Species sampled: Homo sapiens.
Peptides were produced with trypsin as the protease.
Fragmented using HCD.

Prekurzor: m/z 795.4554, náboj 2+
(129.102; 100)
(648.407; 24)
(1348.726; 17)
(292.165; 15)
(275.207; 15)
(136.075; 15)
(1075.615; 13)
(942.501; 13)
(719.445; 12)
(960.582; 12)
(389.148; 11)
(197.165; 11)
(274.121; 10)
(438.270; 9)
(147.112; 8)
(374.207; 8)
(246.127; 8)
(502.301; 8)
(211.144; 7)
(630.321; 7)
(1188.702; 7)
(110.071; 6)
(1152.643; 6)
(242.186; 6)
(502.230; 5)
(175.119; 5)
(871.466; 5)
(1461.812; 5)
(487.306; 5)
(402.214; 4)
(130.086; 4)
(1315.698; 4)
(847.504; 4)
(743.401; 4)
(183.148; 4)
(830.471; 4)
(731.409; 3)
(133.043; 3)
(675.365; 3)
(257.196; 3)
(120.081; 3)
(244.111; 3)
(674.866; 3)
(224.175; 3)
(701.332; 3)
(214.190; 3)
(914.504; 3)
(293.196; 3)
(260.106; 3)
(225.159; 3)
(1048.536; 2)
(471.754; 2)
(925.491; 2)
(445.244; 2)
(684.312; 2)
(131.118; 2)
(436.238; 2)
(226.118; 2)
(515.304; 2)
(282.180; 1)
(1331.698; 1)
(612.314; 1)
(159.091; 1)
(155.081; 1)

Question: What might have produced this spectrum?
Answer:
1) KIC[Carbamidomethyl]LDLQAPLYKK - 99%

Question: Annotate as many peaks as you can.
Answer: 129.10 y1-H2O, 130.09 y1-NH3, 133.04 immonium C(cam), 136.08 immonium Y, 147.11 y1, 183.15 int(PL-CO), 211.14 int(PL), 214.19 a2, 224.18 b2-H2O, 225.16 b2-NH3, 242.19 b2, 246.13 int(IC[Carbamidomethyl]-CO), 257.20 y2-H2O, 274.12 int(IC[Carbamidomethyl]), 275.21 y2, 282.18 int(APL), 292.17 int(YK), 374.21 int(PLY), 389.15 int(C[Carbamidomethyl]LD), 402.21 b3, 436.24 b7++, 438.27 y3, 445.24 int(APLY), 471.75 b8++, 487.31 a4, 502.23 int(IC[Carbamidomethyl]LD), 502.30 int(PLYK), 515.30 b4, 612.31 b5-H2O, 630.32 b5, 648.41 y5, 674.87 y11++, 675.37 y11++ isotope, 719.45 y6, 731.41 y12++, 743.40 b6, 830.47 y7-NH3, 847.50 y7, 871.47 b7, 914.50 a8, 925.49 b8-NH3, 942.50 b8, 960.58 y8, 1075.62 y9, 1152.64 b10, 1188.70 y10, 1315.70 b11, 1331.70 y11-NH3, 1348.73 y11, 1461.81 y12

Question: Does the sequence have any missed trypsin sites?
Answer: No cut occurred after K1 and K12, so the count is 2.